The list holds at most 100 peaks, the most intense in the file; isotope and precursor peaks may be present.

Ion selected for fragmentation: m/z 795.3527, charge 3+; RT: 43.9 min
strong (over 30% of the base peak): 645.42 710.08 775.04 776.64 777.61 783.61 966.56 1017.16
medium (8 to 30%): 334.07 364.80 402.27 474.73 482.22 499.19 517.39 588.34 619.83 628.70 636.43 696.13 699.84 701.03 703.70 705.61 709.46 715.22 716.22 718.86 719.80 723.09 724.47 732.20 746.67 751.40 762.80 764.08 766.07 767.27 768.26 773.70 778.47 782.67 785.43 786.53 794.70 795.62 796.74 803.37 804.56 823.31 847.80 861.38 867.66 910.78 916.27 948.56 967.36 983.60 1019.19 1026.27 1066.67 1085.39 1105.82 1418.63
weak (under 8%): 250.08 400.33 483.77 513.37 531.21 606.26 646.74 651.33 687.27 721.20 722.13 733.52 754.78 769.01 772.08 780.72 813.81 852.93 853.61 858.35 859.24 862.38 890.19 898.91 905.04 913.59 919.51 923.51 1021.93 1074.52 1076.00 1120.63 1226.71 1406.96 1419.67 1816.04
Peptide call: YAVTTDANTGM[+15.9949]NYYGTGGENLR [0.99]
Elemental formula: C100H150N28O38S | Precursor error: -1.0 ppm | Backbone bonds with an ion: 14 of 21 | Taxon: Butyrivibrio fibrisolvens
Fragment ions: 334.07 -> b3 | 402.27 -> y3 | 483.77 -> y9^2+ | 513.37 -> y4-H2O | 531.21 -> y4 | 588.34 -> y5 | 628.70 -> b12^2+ | 645.42 -> y6 | 651.33 -> b6 | 696.13 -> y12^2+ | 701.03 -> b13-H2O^2+ | 710.08 -> b13^2+ | 724.47 -> y13^2+ | 746.67 -> y7 | 766.07 -> y14-H2O^2+ | 775.04 -> y14^2+ | 782.67 -> b14-H2O^2+ | 785.43 -> y8-H2O | 786.53 -> y8-H2O isotope | 803.37 -> y8 | 804.56 -> y8 isotope | 861.38 -> b16-H2O^2+ | 867.66 -> y16^2+ | 890.19 -> b17-H2O^2+ | 898.91 -> b17^2+ | 919.51 -> b9-H2O | 948.56 -> y9-H2O | 966.56 -> y9 | 967.36 -> y9 isotope | 1017.16 -> y19-H2O^2+ | 1026.27 -> y19^2+ | 1066.67 -> y20-H2O^2+ | 1105.82 -> b21^2+ | 1226.71 -> y11-NH3 | 1418.63 -> b13 | 1419.67 -> b13 isotope

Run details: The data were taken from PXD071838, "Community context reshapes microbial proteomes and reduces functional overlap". The enzyme used for digestion was trypsin. Fragmentation type: CID. The fragment scans are low resolution (about ±0.5 m/z).